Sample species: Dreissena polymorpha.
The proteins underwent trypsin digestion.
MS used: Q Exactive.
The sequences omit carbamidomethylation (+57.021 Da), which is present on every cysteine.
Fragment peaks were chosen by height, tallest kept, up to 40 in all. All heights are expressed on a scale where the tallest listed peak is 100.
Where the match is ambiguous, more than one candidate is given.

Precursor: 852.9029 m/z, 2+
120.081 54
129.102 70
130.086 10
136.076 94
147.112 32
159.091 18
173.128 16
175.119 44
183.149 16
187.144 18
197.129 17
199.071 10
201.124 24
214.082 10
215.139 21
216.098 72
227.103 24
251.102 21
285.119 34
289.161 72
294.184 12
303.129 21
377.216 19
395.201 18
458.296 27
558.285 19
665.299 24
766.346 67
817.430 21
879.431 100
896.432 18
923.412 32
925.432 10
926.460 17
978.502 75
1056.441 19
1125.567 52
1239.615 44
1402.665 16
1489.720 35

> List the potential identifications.
1. SQSYNFVLTNFDGGR, near certain

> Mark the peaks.
120.081,imm F
136.076,imm Y
175.119,y1
187.144,internal-LT-CO
197.129,internal-LT-H2O
199.071,b2-NH3
215.139,internal-LT
216.098,b2
251.102,internal-SY
285.119,b3-H2O
289.161,y3
303.129,b3
665.299,y6
766.346,y7
879.431,y8
978.502,y9
1125.567,y10
1239.615,y11
1402.665,y12

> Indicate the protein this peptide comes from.
UDENN domain-containing protein (DPMN_008496, A0A9D4MYH5), residues 227 to 241.

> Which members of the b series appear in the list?
b2 and b3.